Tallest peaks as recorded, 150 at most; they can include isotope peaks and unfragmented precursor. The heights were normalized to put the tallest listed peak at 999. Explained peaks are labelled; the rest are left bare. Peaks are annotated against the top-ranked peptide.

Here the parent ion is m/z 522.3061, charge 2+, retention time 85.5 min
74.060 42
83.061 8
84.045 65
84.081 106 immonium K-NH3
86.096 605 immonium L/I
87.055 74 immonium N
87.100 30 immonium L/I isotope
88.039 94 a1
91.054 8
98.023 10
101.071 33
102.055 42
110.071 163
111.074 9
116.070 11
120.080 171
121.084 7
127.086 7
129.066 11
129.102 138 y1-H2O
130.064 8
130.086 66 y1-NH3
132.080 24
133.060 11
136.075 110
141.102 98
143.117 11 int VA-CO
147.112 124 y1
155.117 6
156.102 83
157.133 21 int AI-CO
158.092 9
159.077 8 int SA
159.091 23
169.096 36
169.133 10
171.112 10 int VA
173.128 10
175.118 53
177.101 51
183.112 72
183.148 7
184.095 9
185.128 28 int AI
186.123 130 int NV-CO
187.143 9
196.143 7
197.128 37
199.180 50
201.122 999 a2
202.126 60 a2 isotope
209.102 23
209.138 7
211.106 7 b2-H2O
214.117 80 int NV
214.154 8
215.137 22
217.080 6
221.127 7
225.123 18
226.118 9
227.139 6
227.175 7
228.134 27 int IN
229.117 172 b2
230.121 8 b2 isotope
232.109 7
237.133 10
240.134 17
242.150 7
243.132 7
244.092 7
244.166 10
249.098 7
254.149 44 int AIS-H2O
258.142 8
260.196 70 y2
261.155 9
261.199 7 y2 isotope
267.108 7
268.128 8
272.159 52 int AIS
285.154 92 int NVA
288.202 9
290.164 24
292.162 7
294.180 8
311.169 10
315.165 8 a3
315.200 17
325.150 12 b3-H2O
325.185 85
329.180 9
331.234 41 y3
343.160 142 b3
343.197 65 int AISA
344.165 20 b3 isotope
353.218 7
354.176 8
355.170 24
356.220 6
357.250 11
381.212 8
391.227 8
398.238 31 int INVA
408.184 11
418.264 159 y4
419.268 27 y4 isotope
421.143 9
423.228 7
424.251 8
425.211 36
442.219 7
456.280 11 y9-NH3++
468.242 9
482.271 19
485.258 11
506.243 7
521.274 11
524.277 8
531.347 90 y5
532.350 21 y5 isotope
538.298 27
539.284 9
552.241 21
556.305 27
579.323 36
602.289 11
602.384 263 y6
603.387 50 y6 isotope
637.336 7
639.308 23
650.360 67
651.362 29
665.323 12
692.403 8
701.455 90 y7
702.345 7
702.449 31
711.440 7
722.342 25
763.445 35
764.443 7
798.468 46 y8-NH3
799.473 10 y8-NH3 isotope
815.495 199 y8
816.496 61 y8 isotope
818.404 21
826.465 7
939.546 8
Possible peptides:
1. DINVAISAIK (99%)
Modifications: none
Chemical formula: C46H82N12O15
Calculated monoisotopic mass: 1042.6023 Da
Explained intensity: 65%
Bonds covered: 8 of 9
Protein match: Tubulin alpha chain (MEDL_28900, A0A8S3S222)
Location: 312-321
Measured neutral mass: 1042.598 Da

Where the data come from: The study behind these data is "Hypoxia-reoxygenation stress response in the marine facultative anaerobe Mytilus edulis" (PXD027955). Species: Mytilus edulis. Conditions of this sample: material: digestive gland mitochondria; extract: phosphoprotein enrichment; treatment: normoxic control. Digested with trypsin. The mass spectrometer used for acquisition was Q Exactive.